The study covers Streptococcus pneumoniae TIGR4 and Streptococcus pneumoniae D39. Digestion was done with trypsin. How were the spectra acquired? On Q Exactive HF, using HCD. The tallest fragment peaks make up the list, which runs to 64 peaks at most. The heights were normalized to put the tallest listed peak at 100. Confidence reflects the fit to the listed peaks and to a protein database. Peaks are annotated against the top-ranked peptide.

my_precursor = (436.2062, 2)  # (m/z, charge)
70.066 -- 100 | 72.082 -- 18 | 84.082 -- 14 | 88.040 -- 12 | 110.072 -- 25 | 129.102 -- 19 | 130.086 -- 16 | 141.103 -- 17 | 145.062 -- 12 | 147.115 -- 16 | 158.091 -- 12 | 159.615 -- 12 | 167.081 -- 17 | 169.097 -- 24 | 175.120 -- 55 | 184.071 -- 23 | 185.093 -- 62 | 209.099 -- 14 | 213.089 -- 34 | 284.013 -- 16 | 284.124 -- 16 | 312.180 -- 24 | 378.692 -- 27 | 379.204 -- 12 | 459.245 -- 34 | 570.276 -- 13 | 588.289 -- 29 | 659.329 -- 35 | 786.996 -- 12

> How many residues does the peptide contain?
It has 7 residues.

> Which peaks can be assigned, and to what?
imm P 70.066
a1 88.040
imm H 110.072
int(PA-CO) 141.103
y1-NH3 158.091
int(PA) 169.097
y1 175.120
a2 185.093
b2 213.089
b3 284.124
y2 312.180
y6++ 378.692
y3 459.245
y4-H2O 570.276
y4 588.289
y5 659.329

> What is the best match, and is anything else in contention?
{"DPAEFHR": "99%"}

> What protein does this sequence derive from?
Rhodanese-like domain (SPD_0590, A0A0H2ZLF6, Streptococcus pneumoniae), residues 50 to 56.

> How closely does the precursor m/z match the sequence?
A theoretical m/z of 436.2065 puts the error at -0.7 ppm.

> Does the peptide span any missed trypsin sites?
None.

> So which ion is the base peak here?
The peak at m/z 70.066 is imm P: the immonium ion of proline.